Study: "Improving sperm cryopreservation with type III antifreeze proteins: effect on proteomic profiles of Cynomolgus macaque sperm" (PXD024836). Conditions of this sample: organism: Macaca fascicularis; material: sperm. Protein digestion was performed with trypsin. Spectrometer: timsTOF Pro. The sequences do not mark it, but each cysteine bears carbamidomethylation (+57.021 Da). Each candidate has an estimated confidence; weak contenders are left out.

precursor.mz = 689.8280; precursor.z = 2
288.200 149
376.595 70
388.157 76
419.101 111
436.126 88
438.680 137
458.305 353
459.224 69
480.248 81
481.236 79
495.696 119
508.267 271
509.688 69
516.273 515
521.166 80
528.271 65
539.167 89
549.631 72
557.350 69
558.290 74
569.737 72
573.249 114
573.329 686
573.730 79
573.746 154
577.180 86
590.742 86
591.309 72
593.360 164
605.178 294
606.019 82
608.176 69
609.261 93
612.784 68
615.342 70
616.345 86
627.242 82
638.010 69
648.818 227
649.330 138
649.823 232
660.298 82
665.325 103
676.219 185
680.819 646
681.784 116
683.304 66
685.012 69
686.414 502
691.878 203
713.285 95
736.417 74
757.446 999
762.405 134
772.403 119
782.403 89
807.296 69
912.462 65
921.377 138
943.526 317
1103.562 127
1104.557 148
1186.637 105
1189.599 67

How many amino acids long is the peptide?
It has 11 residues.

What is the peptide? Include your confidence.
QM(+15.99)CWALDGLLR
Assignment confidence: 99%

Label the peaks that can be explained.
288.200 -> y2, 458.305 -> y4, 573.329 -> y5, 686.414 -> y6, 757.446 -> y7, 943.526 -> y8, 1103.562 -> y9, 436.126 -> b3, 419.101 -> b3-NH3, 605.178 -> b4-NH3, 676.219 -> b5-NH3, 680.819 -> parent-H2O++, 1104.557 -> y9 isotope

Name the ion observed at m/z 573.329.
m/z 573.329 is identified as y5, representing the last 5 residues (DGLLR), charge 1+.

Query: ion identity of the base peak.
For m/z 757.446, the assignment is y7: the last 7 residues (ALDGLLR), charge 1+.

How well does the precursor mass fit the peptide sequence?
A theoretical m/z of 689.8339 puts the error at -8.6 ppm.

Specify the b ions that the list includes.
b3.